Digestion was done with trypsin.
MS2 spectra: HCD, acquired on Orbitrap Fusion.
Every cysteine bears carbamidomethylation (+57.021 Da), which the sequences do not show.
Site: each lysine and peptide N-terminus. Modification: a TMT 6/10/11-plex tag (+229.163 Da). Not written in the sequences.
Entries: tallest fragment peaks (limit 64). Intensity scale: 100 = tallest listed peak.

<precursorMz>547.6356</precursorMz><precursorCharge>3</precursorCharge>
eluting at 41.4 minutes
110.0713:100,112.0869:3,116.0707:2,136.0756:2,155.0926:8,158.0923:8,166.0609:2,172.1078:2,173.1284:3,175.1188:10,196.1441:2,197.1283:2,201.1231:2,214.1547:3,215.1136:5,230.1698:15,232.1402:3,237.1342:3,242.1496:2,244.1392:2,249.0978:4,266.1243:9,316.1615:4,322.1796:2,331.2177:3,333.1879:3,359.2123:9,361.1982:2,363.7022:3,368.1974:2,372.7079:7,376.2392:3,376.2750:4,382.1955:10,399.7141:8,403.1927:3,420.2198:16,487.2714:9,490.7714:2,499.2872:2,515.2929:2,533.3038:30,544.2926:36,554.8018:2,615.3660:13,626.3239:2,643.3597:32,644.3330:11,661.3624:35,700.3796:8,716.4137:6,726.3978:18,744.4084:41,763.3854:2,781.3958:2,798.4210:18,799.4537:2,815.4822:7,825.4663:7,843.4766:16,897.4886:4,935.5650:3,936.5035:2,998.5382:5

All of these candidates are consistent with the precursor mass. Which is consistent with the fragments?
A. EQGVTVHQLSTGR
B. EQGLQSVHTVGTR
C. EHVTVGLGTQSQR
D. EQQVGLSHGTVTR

(A)

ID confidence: 0.99
Explained peaks: 110.07 [imm(H)], 112.09 [imm(R-NH3)], 158.09 [y1-NH3], 173.13 [internal-VT-CO], 175.12 [y1], 201.12 [internal-VT], 214.15 [internal-QL-CO], 215.11 [y2-NH3], 230.17 [intact tag], 232.14 [y2], 237.13 [internal-VH], 242.15 [internal-QL], 266.12 [internal-HQ], 316.16 [y3-NH3], 322.18 [y6-H2O++], 331.22 [a1], 333.19 [y3], 359.21 [b1], 399.71 [y7++], 403.19 [y4-NH3], 420.22 [y4], 487.27 [b2], 490.77 [b7++], 515.29 [y5-H2O], 533.30 [y5], 544.29 [b3], 554.80 [b8++], 615.37 [a4], 643.36 [b4], 644.33 [y6-NH3], 661.36 [y6], 716.41 [a5], 726.40 [b5-H2O], 744.41 [b5], 781.40 [y7-NH3], 798.42 [y7], 815.48 [a6], 825.47 [b6-H2O], 843.48 [b6], 897.49 [y8], 998.54 [y9]